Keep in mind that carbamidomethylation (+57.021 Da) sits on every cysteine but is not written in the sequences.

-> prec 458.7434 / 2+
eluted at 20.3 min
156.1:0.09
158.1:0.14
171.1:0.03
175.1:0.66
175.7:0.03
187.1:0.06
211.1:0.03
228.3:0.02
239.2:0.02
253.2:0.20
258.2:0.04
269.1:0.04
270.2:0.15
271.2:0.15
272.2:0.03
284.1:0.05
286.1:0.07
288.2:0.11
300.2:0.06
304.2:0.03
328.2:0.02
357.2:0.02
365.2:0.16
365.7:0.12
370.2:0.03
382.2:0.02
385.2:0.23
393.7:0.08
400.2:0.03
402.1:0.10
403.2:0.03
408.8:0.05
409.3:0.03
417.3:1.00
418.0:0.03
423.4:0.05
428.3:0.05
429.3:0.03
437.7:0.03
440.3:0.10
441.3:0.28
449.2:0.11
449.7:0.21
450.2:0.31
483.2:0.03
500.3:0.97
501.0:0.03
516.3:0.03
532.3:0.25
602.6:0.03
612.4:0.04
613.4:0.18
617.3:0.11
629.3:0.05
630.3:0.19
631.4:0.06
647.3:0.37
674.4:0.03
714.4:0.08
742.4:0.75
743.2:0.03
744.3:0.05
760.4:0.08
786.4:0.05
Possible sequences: unknown
Observed mass: 915.472 Da

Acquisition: Biological source: Prymnesium parvum. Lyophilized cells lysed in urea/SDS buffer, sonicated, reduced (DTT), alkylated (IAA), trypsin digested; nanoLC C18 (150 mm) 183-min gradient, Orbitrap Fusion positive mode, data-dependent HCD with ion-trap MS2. Digestion: trypsin. The peptide ions were fragmented by CID; the mass spectrometer was Orbitrap Fusion. Fragment m/z values are accurate only to about 0.5.